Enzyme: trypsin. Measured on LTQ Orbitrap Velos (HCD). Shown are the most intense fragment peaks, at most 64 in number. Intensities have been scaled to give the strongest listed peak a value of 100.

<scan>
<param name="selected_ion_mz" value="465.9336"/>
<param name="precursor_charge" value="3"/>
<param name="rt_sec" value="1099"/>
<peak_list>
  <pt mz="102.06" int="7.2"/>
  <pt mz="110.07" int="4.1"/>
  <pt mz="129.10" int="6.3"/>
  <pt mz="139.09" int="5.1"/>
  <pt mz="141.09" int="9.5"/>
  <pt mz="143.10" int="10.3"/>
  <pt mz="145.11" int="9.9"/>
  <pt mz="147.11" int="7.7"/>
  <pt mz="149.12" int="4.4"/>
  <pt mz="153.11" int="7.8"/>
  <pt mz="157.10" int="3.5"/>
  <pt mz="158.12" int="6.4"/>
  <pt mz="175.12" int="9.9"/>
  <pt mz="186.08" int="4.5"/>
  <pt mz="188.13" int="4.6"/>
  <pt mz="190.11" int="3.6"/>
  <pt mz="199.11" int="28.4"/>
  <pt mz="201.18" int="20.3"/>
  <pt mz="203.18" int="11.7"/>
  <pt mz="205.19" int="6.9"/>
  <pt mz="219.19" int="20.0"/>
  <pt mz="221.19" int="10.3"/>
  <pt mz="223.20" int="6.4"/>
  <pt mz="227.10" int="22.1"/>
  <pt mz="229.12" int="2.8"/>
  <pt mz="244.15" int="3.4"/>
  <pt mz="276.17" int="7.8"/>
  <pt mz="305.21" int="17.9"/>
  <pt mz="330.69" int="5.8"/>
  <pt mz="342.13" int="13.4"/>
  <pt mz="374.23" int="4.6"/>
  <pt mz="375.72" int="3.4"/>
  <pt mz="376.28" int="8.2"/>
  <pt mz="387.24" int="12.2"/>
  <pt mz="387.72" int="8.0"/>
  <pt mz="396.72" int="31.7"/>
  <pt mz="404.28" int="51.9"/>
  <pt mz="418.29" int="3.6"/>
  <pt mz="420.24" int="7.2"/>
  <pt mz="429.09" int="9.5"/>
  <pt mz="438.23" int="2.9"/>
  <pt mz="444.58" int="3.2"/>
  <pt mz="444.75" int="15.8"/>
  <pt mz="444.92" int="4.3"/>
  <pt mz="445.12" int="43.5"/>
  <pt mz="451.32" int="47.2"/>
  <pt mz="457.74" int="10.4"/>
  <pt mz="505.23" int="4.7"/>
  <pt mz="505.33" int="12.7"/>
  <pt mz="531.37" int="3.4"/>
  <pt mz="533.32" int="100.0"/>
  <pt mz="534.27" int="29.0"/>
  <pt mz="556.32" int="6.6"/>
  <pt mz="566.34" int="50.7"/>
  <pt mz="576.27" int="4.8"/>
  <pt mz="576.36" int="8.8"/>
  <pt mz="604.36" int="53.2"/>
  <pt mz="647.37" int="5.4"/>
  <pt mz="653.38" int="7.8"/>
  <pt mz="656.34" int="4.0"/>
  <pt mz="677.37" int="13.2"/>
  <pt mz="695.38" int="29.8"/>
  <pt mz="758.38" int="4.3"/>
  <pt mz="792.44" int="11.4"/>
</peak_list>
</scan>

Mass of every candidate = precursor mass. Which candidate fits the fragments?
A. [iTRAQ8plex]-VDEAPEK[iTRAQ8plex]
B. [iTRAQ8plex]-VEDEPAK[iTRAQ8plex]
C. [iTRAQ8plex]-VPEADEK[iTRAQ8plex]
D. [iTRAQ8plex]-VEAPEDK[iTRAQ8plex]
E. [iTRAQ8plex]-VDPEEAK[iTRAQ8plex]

[iTRAQ8plex]-VEAPEDK[iTRAQ8plex] (D). Matched fragment ions of the b and y series: 2 for A, 3 for B, 3 for C, 8 for D and 2 for E.

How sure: 0.99
Ion assignments: 102.06 -> imm. E; 199.11 -> PE-CO internal; 227.10 -> PE internal; 305.21 -> intact tag; 342.13 -> PED internal; 376.28 -> a1; 387.72 -> y4-H2O++; 396.72 -> y4++; 404.28 -> b1; 451.32 -> y1; 505.33 -> a2; 533.32 -> b2; 566.34 -> y2; 576.36 -> a3; 604.36 -> b3; 677.37 -> y3-H2O; 695.38 -> y3; 792.44 -> y4